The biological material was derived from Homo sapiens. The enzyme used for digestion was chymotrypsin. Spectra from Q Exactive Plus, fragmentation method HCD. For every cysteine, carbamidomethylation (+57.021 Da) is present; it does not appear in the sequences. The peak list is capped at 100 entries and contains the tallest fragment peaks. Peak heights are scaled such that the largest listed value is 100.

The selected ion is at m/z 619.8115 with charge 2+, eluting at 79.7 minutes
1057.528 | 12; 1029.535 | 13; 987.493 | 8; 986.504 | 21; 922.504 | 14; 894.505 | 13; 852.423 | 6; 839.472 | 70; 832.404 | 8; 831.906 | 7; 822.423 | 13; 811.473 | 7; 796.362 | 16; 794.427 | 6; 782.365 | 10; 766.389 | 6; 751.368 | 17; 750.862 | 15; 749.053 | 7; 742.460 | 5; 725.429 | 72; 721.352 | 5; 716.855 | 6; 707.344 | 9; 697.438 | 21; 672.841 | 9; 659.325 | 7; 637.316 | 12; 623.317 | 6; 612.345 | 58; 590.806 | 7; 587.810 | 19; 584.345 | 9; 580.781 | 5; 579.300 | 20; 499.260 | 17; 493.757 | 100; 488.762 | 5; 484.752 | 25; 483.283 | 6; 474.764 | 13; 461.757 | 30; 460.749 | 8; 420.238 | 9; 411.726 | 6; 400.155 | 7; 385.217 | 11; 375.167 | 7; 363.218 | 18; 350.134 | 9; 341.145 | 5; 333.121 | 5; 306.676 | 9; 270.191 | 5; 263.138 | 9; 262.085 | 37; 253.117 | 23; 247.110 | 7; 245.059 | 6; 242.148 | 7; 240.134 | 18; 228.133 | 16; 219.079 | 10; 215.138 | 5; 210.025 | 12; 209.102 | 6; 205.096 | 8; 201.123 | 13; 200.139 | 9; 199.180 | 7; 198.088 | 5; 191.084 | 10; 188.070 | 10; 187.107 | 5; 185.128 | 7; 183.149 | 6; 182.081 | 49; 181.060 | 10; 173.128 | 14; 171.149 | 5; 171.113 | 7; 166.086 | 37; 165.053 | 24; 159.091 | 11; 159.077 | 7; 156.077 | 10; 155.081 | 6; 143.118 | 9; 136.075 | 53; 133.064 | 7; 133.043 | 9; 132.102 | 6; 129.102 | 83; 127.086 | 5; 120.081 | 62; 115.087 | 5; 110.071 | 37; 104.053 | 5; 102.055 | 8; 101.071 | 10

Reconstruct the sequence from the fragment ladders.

Since the precursor at m/z 619.8115 has charge 2+, its neutral mass is 1237.608 Da.

y series (read from the C-terminus; start 19.018, water plus a proton):
y1 182.081: +163.063 = Y
y2 253.117: +71.036 = A
y3 400.155: +147.038 = M(+15.99)
Final y -> MH+: 838.46 = unidentified residues

The b ions, taken from the N-terminus, build up from a proton (1.007):
b2 270.191: +269.184 = possibly L/I + R (order not shown)
b3 385.217: +115.026 = D
b4 499.260: +114.043 = N
b5 612.345: +113.085 = L/I
b6 725.429: +113.084 = L/I
b7 839.472: +114.043 = N
b8 986.504: +147.032 = M(+15.99)
End of the b ladder to MH+ - H2O: 234.10 = possibly A + Y, or F + S, or H + P (order not shown)

Putting the steps together: [269.184]DNLLNM[Oxidation]AY. This is not a full sequence. L stands for leucine or isoleucine, which have the same mass.

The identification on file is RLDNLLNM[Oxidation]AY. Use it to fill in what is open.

RL weighs 269.185, for the gap of 269.184.
The whole peptide comes to 1237.613 Da, against 1237.608 measured.

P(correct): 99%
Peak identities:
104.053: immonium M
136.075: immonium Y
182.081: y1
253.117: y2
270.191: b2
306.676: b5^2+
333.121: internal NM[Oxidation]A
363.218: b6^2+
375.167: internal LNM[Oxidation]
385.217: b3
400.155: y3
411.726: b7-17^2+
420.238: b7^2+
484.752: b8-18^2+
493.757: b8^2+
499.260: b4
584.345: a5
587.810: parent-64^2+
612.345: b5
697.438: a6
725.429: b6
811.473: a7
839.472: b7
922.504: b8-64
986.504: b8